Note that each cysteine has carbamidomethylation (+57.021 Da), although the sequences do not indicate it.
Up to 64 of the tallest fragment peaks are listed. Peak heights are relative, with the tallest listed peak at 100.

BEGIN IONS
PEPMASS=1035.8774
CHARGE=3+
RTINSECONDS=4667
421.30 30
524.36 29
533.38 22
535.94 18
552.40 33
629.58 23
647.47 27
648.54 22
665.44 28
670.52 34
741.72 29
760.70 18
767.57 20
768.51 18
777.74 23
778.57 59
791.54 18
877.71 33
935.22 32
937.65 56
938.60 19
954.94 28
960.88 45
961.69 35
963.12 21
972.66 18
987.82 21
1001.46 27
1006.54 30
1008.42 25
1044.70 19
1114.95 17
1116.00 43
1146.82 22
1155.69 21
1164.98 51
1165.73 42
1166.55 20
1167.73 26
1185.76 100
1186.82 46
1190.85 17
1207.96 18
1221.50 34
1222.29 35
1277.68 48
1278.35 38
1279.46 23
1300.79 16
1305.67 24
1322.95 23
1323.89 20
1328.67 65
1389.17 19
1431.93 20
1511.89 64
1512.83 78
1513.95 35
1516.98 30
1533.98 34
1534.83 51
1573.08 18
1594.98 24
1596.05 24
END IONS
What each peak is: 533.38 is y5, 552.40 is b5, 647.47 is b6-H2O, 665.44 is b6, 670.52 is y6, 767.57 is y14^2+, 778.57 is b7, 877.71 is b8, 937.65 is y9, 938.60 is y9 isotope, 960.88 is y26^3+ or b17^2+, 972.66 is y17^2+, 1008.42 is y18^2+, 1155.69 is y21-H2O^2+, 1164.98 is y21^2+, 1167.73 is y11-H2O, 1185.76 is y11, 1186.82 is y11 isotope, 1221.50 is y22^2+, 1277.68 is y23^2+, 1305.67 is y12-NH3, 1322.95 is b12 or b24^2+, 1328.67 is y24^2+, 1533.98 is y14, 1573.08 is b14
Best hit: LLSHTLLVTLACHLPNDFTPAVHASLDK with a sodium ion in place of a proton (+21.982 Da) (unlocalised) (40%)

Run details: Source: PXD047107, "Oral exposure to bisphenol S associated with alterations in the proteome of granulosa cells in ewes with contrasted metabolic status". The analysed material came from Ovis aries. The sample: strain: Ile-de-France; material: granulosa cells from preovulatory follicles; fraction: gel band 4. Protease: trypsin. The mass spectrometer was LTQ Orbitrap Velos. Fragment tolerance: 0.5 m/z.